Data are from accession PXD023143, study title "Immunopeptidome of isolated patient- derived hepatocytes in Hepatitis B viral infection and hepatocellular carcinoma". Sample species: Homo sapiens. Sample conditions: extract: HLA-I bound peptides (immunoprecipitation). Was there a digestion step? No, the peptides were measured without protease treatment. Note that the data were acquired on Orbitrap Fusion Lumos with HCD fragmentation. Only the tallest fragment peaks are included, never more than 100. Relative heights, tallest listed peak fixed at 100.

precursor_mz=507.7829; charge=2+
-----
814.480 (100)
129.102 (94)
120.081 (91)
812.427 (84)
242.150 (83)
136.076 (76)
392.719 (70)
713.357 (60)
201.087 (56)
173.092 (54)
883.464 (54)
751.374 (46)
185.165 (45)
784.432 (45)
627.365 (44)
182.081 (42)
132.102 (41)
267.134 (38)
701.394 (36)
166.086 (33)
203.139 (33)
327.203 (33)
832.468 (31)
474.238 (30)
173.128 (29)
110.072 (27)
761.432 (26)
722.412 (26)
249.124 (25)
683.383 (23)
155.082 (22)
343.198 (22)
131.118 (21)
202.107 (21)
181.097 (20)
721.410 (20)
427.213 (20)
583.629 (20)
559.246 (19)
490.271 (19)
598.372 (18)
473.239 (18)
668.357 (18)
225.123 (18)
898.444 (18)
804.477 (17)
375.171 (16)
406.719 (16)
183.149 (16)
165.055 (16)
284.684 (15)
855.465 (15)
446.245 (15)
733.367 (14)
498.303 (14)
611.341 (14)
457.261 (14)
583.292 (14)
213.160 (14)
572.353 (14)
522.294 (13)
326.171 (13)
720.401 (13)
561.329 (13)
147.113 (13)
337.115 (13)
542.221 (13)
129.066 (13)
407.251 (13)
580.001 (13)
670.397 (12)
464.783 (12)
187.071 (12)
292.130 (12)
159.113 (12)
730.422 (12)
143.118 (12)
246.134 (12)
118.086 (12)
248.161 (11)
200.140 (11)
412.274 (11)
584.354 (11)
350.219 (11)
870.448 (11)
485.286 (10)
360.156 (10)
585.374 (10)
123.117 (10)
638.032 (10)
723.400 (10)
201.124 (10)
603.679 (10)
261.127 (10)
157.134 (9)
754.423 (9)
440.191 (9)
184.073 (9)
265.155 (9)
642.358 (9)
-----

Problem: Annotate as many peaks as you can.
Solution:
y(1) +L: 132.102
y(2) +A: 203.139
y(5) +RNV: 572.353
y(6) +E: 701.394
y(7) +L: 814.480
b(2) +AE: 201.087
b(6): 713.357
b(7) +V: 812.427
b(7)++: 406.719
b(8) +A: 883.464
y(6)-H2O: 683.383
a(2): 173.092
a(7): 784.432
a(8): 855.465

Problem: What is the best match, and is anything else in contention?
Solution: AELERNVAL 0.99

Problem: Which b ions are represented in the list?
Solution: b2, b6, b7 and b8.

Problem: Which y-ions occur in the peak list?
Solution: y1, y2, y5, y6 and y7.

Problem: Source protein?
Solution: Pericentrin (PCNT, O95613), residues 1836 to 1844.

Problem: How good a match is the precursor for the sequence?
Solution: The expected m/z is 507.7826, making the error +0.7 ppm.